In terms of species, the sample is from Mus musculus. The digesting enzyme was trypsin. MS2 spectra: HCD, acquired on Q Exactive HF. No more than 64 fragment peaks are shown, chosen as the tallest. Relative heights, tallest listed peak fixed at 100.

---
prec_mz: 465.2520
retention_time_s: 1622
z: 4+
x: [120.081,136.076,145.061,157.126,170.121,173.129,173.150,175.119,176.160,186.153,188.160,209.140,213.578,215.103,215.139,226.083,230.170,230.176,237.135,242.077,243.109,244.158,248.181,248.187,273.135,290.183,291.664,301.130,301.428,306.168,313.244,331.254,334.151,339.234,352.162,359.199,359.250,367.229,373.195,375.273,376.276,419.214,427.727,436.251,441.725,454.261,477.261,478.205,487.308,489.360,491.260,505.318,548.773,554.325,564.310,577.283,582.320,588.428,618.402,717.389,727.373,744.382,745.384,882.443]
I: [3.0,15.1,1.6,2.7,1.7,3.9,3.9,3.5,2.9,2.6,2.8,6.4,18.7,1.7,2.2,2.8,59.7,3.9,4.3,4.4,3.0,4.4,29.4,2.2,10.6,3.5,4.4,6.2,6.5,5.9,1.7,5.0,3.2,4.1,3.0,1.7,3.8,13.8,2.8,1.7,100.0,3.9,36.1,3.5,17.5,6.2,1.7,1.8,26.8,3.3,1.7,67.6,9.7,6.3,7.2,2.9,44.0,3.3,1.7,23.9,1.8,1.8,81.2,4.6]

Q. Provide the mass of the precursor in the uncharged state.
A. With 1.00728 as the proton mass, (m/z − 1.00728) × 4 = 1856.979 Da.

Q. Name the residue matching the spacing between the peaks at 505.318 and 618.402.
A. The peaks are 113.084 apart, matching leucine or isoleucine (L/I) with residue mass 113.084.

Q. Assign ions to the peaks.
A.
  376.276 y1 +K(tmt)
  505.318 y2 +E
  618.402 y3 +L
  367.229 b1 +(tmt)-H
  454.261 b2 +S
  582.320 b3 +Q
  291.664 b3^2
  745.384 b4 +Y
  373.195 b4^2
  882.443 b5 +H
  441.725 b5^2
  491.260 b6^2 +V
  548.773 b7^2 +D
  577.283 b8^2 +G
  359.250 y1-NH3
  487.308 y2-H2O
  244.158 y2-H2O^2
  436.251 b2-H2O
  564.310 b3-H2O
  727.373 b4-H2O
  339.234 a1
  554.325 a3
  717.389 a4
  145.061 int. GS
  209.140 int. HV-CO
  215.103 int. VD
  237.135 int. HV
  273.135 int. YH-CO
  301.130 int. YH
  352.162 int. HVD
  136.076 immonium Y
  230.170 cleaved tag

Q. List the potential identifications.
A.
* (tmt)-HSQYHVDGSLEK(tmt) (confidence 99%)

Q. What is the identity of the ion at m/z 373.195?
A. At m/z 373.195 the ion is b4^2, which denotes the first 4 residues (HSQY), charge 2+.

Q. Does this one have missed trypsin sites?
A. None present.

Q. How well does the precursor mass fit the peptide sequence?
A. Compared with the calculated m/z (465.2519), the error amounts to +0.1 ppm.

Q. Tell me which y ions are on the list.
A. y1, y2 and y3.